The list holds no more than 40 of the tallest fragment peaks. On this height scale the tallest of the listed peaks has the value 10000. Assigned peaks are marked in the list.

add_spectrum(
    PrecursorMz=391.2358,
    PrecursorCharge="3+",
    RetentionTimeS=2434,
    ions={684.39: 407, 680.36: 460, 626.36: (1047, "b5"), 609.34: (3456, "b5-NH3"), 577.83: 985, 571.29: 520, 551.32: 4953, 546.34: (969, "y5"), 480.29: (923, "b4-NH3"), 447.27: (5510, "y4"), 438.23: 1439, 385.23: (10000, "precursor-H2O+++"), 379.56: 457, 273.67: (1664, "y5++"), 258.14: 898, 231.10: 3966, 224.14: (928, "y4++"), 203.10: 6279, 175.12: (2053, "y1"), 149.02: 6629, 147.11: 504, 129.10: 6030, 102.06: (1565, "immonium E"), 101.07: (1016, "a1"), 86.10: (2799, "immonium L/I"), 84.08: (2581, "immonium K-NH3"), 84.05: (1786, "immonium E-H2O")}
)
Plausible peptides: {"QLRVEVGSKR": "90%"}
Chemical formula: C49H90N18O15 | Calculated mass: 1170.6833 Da | Precursor error: +1.9 ppm | Intensity explained: 52% | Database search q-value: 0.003 | Source protein: CTP synthase (pyrG, Q88MG1) | Protein positions: 158-167 | Stretches of unproven order: Q1-E5, G7-K9

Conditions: The sample comes from Pseudomonas putida KT2440. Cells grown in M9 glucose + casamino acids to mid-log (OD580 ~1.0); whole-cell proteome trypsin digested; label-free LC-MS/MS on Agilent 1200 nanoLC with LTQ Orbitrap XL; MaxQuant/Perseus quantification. Sample details: strain: PaW85 (KT2440 isogenic); material: whole cells; genotype: truA deletion; medium: M9 glucose + casamino acids; time: mid-log phase. The peptides result from digestion with trypsin. The mass spectrometer used for acquisition was LTQ Orbitrap XL.